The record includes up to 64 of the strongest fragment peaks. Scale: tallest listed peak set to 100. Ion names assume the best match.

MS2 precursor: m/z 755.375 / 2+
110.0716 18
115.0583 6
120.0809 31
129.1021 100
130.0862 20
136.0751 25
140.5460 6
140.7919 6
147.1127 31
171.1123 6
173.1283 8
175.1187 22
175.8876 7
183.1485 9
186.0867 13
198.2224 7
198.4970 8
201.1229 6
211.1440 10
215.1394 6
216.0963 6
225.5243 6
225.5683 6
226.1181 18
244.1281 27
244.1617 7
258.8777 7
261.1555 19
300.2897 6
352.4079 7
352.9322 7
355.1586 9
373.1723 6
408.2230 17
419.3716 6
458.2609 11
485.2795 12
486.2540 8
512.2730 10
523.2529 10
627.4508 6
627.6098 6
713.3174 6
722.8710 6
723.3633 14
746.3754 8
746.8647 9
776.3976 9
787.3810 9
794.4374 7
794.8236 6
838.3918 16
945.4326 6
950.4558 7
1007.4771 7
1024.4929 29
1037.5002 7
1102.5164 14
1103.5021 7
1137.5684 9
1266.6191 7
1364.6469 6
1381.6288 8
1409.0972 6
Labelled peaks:
| m/z | ion |
|---|---|
| 147.1127 | y1 +K |
| 261.1555 | y2 +N |
| 408.2230 | y3 +F |
| 523.2529 | y4 +D |
| 723.3633 | y6 +SL |
| 838.3918 | y7 +D |
| 1024.4929 | y9 +SV |
| 1137.5684 | y10 +I |
| 1266.6191 | y11 +E |
| 1381.6288 | y12 +D |
| 244.1281 | b2 +KD |
| 373.1723 | b3 +E |
| 486.2540 | b4 +I |
| 787.3810 | b7 +SVD |
| 1102.5164 | b10 +SLD |
| 129.1021 | y1-H2O |
| 130.0862 | y1-NH3 |
| 1007.4771 | y9-NH3 |
| 226.1181 | b2-H2O |
| 355.1586 | b3-H2O |
| 458.2609 | a4 |
| 746.3754 | precursor-H2O++ |
| 746.8647 | precursor-NH3++ |
| 173.1283 | int IS-CO |
| 201.1229 | int IS |
| 120.0809 | Imm-F |
Peptide candidates:
#1 KDEISVDSLDFNK (99%)
Formula: C65H104N16O25
Calculated monoisotopic mass: 1508.7359 Da
Bonds covered: 10 of 12
Stretches of unproven order: S5-V6, S8-L9

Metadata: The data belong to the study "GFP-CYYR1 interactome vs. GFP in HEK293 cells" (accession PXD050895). Organism: Homo sapiens. Recorded for this sample: strain: HEK293; material: cell lysate; extract: GFP-Trap affinity pull-down. The peptides result from digestion with trypsin. The instrument in this experiment was Q Exactive HF-X; ions were fragmented by HCD.